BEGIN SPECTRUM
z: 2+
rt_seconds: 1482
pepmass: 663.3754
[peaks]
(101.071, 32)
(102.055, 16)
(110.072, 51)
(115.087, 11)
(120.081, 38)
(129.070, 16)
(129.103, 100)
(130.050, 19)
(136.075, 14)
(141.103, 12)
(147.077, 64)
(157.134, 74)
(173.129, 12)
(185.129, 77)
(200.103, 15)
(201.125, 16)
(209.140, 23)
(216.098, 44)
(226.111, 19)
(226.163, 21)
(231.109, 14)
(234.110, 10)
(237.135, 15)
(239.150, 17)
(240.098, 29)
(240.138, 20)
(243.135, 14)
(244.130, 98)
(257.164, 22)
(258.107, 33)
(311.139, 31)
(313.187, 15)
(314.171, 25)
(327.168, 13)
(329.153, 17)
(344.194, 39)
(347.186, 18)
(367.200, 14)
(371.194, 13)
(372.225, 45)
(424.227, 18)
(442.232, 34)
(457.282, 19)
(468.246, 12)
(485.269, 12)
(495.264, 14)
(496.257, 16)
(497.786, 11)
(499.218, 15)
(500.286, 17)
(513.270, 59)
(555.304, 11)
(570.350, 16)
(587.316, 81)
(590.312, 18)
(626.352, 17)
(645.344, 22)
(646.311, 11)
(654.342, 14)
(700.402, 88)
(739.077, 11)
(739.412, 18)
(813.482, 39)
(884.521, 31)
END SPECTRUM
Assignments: y1 = 147.077, y2 = 244.130, y3 = 372.225, y4 = 500.286, y5 = 587.316, y6 = 700.402, y7 = 813.482, y8 = 884.521, b2 = 185.129, b3 = 314.171, b4 = 442.232, b5 = 513.270, b6 = 626.352, y1-NH3 = 130.050, y9-H2O²⁺ = 497.786, a2 = 157.134, a5 = 485.269, internal IS-CO = 173.129, internal QA = 200.103, internal IS = 201.125, internal SQ = 216.098, internal EQ-H2O = 240.098, internal LE = 243.135, internal QK = 257.164, internal EQ = 258.107, internal QAI = 313.187, internal SQK = 344.194, internal LEQ = 371.194, imm Q = 101.071, imm E = 102.055
Possible identities:
1) ALEQAIISQKPQ, probability 0.99
Mods: none | Backbone bonds with an ion: 10 of 11 | Protein: Tyrosine-protein kinase SYK (SYK, P43405) | Location: 142-153 | Protein's organism: Homo sapiens | Precursor neutral mass: 1324.736 Da | Order taken from the database: A1-L2

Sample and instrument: This sample is of Homo sapiens origin. Sample details: material: blood serum; clinical group: healthy; extract: endogenous peptides (below 10 kDa ultrafiltrate, C18 desalted). The samples were not digested with a protease. MS/MS acquired on Q Exactive HF.